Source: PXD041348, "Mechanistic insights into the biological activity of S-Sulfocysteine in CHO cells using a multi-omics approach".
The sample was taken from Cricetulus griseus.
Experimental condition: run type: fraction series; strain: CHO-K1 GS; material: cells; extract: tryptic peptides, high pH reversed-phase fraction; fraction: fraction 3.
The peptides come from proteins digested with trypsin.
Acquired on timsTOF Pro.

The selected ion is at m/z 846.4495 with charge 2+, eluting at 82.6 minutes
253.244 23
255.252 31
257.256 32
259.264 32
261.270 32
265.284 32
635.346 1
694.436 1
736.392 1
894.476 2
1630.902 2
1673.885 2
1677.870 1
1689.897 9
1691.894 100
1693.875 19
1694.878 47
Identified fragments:
- b4, 635.346
- b5 +T, 736.392
- b7 +SA, 894.476
- precursor, 1691.894
Putative IDs:
1. (tmtpro)-AGAMTSAMSEK(tmtpro) | 90%
Formula: C58[13C]14H124N14[15N]4O23S2 | Theoretical neutral mass: 1690.8879 Da | Precursor error: -2.1 ppm | Explained intensity: 28% | Bond coverage: 3 of 10 | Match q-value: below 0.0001 | Measured neutral mass: 1690.884 Da